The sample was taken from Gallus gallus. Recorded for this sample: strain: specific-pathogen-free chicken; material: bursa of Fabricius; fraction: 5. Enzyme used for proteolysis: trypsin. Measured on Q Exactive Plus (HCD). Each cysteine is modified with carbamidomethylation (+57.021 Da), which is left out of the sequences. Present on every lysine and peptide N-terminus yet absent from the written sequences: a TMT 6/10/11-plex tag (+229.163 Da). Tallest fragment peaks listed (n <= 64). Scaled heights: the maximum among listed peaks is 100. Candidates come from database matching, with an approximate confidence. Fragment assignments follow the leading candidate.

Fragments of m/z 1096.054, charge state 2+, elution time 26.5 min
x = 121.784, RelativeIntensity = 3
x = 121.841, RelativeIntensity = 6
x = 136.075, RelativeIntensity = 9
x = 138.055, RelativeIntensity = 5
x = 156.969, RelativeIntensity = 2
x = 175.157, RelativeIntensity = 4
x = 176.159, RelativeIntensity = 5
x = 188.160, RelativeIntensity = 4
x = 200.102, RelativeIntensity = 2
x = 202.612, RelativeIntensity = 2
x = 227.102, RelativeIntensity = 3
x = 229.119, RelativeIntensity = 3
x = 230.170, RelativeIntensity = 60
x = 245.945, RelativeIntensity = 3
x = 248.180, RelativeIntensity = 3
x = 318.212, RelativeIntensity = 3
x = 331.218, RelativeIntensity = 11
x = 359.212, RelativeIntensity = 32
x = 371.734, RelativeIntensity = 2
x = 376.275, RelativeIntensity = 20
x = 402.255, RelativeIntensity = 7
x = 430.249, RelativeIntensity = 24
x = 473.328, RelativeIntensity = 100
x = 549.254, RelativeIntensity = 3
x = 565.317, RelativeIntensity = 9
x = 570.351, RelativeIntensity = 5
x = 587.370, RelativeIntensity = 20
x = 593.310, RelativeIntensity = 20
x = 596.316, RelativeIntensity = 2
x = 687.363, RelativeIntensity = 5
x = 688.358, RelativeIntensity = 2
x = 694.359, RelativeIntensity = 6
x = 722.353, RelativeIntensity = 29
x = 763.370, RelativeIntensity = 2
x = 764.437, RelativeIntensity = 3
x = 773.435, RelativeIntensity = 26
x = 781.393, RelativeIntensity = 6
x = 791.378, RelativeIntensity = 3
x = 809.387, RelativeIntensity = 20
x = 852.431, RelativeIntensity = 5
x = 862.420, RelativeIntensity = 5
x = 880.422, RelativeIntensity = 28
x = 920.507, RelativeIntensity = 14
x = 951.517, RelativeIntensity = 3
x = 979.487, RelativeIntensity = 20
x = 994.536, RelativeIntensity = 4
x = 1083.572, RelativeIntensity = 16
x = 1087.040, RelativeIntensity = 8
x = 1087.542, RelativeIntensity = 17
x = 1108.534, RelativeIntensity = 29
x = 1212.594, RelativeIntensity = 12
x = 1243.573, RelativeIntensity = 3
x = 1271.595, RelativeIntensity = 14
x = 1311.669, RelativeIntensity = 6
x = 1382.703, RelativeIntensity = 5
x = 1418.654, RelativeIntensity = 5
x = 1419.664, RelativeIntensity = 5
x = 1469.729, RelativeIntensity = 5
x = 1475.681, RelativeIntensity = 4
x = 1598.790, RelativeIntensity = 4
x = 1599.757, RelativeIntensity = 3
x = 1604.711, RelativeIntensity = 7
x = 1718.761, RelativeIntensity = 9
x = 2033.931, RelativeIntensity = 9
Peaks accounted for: 136.08 imm(Y), 229.12 VE internal, 230.17 tag ion, 331.22 a1+, 359.21 b1+, 376.28 y1+, 402.26 a2+, 430.25 b2+, 473.33 y2+, 565.32 a3+, 570.35 y3-NH3+, 587.37 y3+, 593.31 b3+, 694.36 a4+, 722.35 b4+, 773.44 y5+, 781.39 a5+, 791.38 b5-H2O+, 809.39 b5+, 852.43 a6+, 862.42 b6-H2O+, 880.42 b6+, 920.51 y6+, 979.49 b7+, 1083.57 y7+, 1087.04 precursor-H2O++, 1087.54 precursor-NH3++, 1108.53 b8+, 1212.59 y8+, 1271.60 b9+, 1311.67 y9+, 1382.70 y10+, 1418.65 b10+, 1419.66 b10+ 13C, 1469.73 y11+, 1475.68 b11+, 1598.79 y12+, 1604.71 b12+, 1718.76 b13+
Call: EAYESAVEYFGENPK
Match confidence: 99%
Theoretical neutral mass: 2190.0887 Da
Intensity explained: 88%
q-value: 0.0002
Residues the ladder does not order: none